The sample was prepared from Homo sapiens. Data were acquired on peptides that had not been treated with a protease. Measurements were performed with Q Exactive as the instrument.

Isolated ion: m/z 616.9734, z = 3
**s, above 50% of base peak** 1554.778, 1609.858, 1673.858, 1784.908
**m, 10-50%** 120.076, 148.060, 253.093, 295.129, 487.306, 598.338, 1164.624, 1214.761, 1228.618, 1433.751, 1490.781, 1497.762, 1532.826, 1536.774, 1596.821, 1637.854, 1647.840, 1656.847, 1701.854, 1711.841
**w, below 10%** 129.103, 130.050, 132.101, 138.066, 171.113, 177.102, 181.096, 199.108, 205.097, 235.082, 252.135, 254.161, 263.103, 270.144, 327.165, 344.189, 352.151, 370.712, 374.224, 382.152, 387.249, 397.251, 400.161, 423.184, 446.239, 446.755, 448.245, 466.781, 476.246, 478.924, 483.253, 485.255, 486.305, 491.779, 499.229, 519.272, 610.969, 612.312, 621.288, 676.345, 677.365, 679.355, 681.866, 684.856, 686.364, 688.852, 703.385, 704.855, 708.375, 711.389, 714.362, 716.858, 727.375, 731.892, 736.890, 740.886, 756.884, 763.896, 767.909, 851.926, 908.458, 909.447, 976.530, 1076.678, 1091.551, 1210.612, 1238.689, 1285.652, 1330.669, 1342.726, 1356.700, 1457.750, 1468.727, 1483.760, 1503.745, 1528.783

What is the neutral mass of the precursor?
1847.898 Da, the result of (m/z minus 1.00728) times 3.

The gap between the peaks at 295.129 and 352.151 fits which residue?
Subtraction gives 57.022, which matches the residue mass of glycine (G) (57.021).

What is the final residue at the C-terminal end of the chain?
Glutamate, E.

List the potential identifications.
HDFVLRM[Oxidation]NKAPTAGFE
Est. probability: 0.99

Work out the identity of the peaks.
- y1-H2O, 130.050
- y1, 148.060
- b2-H2O, 235.082
- internal-APT-H2O, 252.135
- b2, 253.093
- internal-APT, 270.144
- y2, 295.129
- internal-PTAG, 327.165
- y3, 352.151
- b3-H2O, 382.152
- b3, 400.161
- y4, 423.184
- b4, 499.229
- p-H2O+++, 610.969
- b5, 612.312
- y6, 621.288
- b12-H2O++, 704.855
- y13-NH3++, 716.858
- b10-CH4SO, 1164.624
- b10-H2O, 1210.612
- b10, 1228.618
- b14-CH4SO, 1490.781
- b13, 1497.762
- y14-CH4SO, 1532.826
- b14-H2O, 1536.774
- b14, 1554.778
- y14, 1596.821
- b15-CH4SO, 1637.854
- y15-CH4SO, 1647.840
- a15, 1673.858
- b15, 1701.854
- y15, 1711.841

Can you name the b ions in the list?
b2, b3, b4, b5, b10, b13, b14 and b15.

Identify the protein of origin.
CMP-N-acetylneuraminate-beta-galactosamide-alpha-2,3-sialyltransferase 1 (ST3GAL1, Q11201), residues 163 to 178.

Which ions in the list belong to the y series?
y1, y2, y3, y4, y6, y14 and y15.

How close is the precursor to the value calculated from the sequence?
theoretical_mz=616.9736; error=-0.3 ppm.